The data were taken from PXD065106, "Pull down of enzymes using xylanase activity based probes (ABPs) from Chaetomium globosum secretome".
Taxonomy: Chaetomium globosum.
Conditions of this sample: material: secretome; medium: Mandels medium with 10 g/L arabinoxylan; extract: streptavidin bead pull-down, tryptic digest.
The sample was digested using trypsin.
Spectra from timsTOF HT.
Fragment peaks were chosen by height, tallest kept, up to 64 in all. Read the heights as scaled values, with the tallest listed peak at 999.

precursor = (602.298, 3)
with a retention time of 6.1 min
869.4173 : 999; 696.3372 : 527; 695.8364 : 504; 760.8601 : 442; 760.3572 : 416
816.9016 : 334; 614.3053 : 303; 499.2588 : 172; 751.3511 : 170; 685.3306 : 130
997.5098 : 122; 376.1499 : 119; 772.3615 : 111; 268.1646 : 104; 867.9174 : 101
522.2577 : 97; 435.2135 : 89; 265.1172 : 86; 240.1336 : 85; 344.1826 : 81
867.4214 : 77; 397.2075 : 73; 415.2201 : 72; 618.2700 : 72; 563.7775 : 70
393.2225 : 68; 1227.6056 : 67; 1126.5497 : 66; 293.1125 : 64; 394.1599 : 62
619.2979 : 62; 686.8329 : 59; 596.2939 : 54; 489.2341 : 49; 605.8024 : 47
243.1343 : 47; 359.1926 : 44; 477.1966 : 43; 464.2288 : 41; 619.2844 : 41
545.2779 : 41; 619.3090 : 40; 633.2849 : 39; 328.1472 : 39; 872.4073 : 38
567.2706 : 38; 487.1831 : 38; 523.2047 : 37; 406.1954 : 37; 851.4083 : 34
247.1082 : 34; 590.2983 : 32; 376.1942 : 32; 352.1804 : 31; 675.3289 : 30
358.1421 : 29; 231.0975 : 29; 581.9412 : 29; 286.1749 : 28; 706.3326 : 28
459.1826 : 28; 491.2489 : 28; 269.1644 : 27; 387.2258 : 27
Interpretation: ATLEYTEKPSYEFAR, confident
Mods: none
Calculated monoisotopic mass: 1803.8679 Da
Explained intensity: 87%
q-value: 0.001
Protein match: 6-phosphogluconolactonase (CHGG_04629, Q2H0R7)
Taxon: Chaetomium globosum
Neutral mass: 1803.872 Da
Residues the ladder does not order: F13-R15
What each peak is:
TE internal 231.0975
LE internal 243.1343
YT-H2O internal 247.1082
YT internal 265.1172
b3-H2O+ 268.1646
b3+ 286.1749
EY internal 293.1125
TLE internal 344.1826
TEK internal 359.1926
EYT-H2O internal 376.1499
y3-NH3+ 376.1942
a4+ 387.2258
y3+ 393.2225
EYT internal 394.1599
b4-H2O+ 397.2075
LEY internal 406.1954
b4+ 415.2201
y7++ 435.2135
PSYE internal 477.1966
y8++ 499.2588
y4+ 522.2577
EYTE internal 523.2047
y9++ 563.7775
prec-H2O+++ 596.2939
y10++ 614.3053
y5+ 685.3306
y11-H2O++ 686.8329
y11++ 695.8364
y11++ isotope 696.3372
y12-H2O++ 751.3511
y12++ 760.3572
y12++ isotope 760.8601
y6+ 772.3615
y13++ 816.9016
y7-H2O+ 851.4083
y14++ 867.4214
y14++ isotope 867.9174
y7+ 869.4173
y8+ 997.5098
y9+ 1126.5497
y10+ 1227.6056